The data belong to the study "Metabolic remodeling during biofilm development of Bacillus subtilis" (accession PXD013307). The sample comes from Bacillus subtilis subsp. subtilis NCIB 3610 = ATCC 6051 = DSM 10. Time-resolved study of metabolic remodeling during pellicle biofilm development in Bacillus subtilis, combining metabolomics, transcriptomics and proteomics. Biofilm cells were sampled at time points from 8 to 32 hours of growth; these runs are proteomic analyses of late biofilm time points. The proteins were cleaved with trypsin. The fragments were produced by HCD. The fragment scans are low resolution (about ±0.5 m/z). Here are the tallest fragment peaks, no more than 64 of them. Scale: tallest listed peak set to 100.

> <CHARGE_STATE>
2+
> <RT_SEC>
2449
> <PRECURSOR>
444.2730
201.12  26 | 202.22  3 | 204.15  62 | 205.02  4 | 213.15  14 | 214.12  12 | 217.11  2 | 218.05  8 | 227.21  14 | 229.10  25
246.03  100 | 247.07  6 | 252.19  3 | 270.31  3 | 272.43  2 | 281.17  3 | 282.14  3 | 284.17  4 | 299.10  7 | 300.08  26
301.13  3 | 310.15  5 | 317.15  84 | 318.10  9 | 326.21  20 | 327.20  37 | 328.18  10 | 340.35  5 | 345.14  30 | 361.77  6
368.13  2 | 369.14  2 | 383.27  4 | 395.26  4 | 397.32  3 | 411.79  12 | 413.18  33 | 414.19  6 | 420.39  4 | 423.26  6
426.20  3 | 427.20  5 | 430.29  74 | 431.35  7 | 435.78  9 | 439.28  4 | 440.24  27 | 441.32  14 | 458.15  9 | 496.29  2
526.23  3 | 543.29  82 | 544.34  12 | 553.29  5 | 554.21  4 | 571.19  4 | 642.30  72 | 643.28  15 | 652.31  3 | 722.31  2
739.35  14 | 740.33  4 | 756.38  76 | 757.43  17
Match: MNVLIIGK 99%
PTMs: none | Calculated monoisotopic mass: 886.5310 Da | Mass error: +0.5 ppm | Matched intensity: 72% | Bond coverage: 6 of 7 | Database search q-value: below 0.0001 | Source protein: Phosphoribosylamine--glycine ligase (purD, P12039) | Position in protein: 1-8 | Taxon: Bacillus subtilis | Order not fixed by the main ion series: G7-K8
Assigned peaks:
246.03  b(2)
317.15  y(3) or a(3)
543.29  y(5)
756.38  y(7)
430.29  y(4)
642.30  y(6)
204.15  y(2)
413.18  y(4)-NH3
345.14  b(3)
440.24  b(4)-H2O
300.08  y(3)-NH3
229.10  b(2)-NH3
757.43  y(7) 13C
643.28  y(6) 13C
544.34  y(5) 13C
458.15  b(4)
218.05  a(2)
431.35  y(4) 13C
299.10  y(3)-H2O
414.19  y(4)-NH3 13C
553.29  b(5)-H2O
571.19  b(5)